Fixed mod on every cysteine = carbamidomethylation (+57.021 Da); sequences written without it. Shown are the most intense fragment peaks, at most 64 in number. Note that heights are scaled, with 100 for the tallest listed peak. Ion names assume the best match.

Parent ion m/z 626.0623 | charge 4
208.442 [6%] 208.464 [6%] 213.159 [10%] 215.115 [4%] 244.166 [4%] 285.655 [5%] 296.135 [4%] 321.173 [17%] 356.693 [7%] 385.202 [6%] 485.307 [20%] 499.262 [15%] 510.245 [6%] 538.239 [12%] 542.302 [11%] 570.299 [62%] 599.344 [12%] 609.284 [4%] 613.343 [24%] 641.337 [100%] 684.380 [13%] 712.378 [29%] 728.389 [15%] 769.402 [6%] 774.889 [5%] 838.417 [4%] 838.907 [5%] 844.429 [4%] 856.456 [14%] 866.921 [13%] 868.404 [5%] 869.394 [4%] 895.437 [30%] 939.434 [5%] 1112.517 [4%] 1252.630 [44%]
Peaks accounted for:
485.31	y_5
599.34	y_6 +N
728.39	y_7 +E
856.46	y_9 +GA
1252.63	y_14
838.42	y_19++
866.92	y_20++ +G
895.44	y_21++ +G
499.26	b_5
570.30	b_6 +A
285.66	b_6++
641.34	b_7 +A
321.17	b_7++
712.38	b_8 +A
356.69	b_8++
769.40	b_9 +G
385.20	b_9++
1112.52	b_27-H2O++
542.30	a_6
613.34	a_7
684.38	a_8
296.14	internal TGH
Putative IDs:
  (ac)-RASAAAAAGGGATGHPGGGQGAENPAGLK, 35%
Observed mass: 2500.220 Da

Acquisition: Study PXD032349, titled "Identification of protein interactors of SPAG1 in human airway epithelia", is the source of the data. Derived from Homo sapiens. The sample was digested using trypsin. Tandem mass spectra were obtained on Q Exactive HF by means of HCD fragmentation.